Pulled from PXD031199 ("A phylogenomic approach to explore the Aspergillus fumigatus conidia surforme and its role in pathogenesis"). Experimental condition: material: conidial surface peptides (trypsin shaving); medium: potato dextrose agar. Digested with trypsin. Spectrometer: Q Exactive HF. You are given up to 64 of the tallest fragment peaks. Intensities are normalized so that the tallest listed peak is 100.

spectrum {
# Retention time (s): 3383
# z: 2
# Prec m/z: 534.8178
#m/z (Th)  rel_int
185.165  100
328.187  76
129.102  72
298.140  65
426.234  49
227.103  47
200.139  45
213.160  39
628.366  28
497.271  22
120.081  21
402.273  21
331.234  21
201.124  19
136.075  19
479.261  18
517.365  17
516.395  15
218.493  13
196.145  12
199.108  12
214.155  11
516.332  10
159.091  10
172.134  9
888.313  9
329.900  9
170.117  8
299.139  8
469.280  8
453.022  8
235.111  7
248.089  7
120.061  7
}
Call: IVDIPEAKAL
Posterior probability: 0.99
Alternative assignments: none found
Formula: C49H85N11O15; Precursor mass error: -1.5 ppm; Intensity explained: 50%; Bond coverage: 5 of 9; Measured neutral mass: 1067.621 Da; Specificity: one end was not made by the enzyme
Marked peaks: 331.234: y(3); 402.273: y(4); 628.366: y(6); 213.160: b(2); 328.187: b(3); 185.165: a(2); 298.140: internal PEA; 426.234: internal PEAK; 497.271: internal PEAKA